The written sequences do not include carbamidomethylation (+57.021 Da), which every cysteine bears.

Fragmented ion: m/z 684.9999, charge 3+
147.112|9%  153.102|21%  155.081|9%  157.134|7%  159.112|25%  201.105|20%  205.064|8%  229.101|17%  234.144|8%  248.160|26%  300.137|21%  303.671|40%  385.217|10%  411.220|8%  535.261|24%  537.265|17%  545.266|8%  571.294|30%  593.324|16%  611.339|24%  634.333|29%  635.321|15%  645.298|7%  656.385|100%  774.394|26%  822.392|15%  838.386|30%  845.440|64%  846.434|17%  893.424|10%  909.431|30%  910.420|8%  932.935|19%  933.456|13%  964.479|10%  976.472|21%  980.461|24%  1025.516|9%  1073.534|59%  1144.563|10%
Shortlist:
* SGHPGVVM[Oxidation]GAAPMAYSLYTK (99%)
Elemental formula: C91H141N23O27S2 | Calculated monoisotopic mass: 2051.9809 Da | Bond coverage: 12 of 19 | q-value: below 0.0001 | Taxon: Streptococcus mutans | Observed mass: 2051.978 Da | Order taken from the database: S1-V6, M8-G9, S16-L17
Explained peaks:
147.112  y1
155.081  int(PG)
201.105  int(PM-CO)
205.064  int(M[Oxidation]G)
229.101  int(PM)
248.160  y2
300.137  int(APM)
411.220  y3
535.261  b6
537.265  y9²⁺
593.324  y5-H2O
611.339  y5
634.333  b7
774.394  y6
838.386  b9
845.440  y7
909.431  b10
976.472  y8
980.461  b11
1073.534  y9
1144.563  y10

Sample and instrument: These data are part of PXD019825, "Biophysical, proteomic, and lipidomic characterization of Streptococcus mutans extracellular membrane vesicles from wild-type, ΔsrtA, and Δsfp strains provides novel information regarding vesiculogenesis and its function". Material from Streptococcus mutans serotype C was analysed. Proteolysis: trypsin. The spectra were recorded on Q Exactive HF.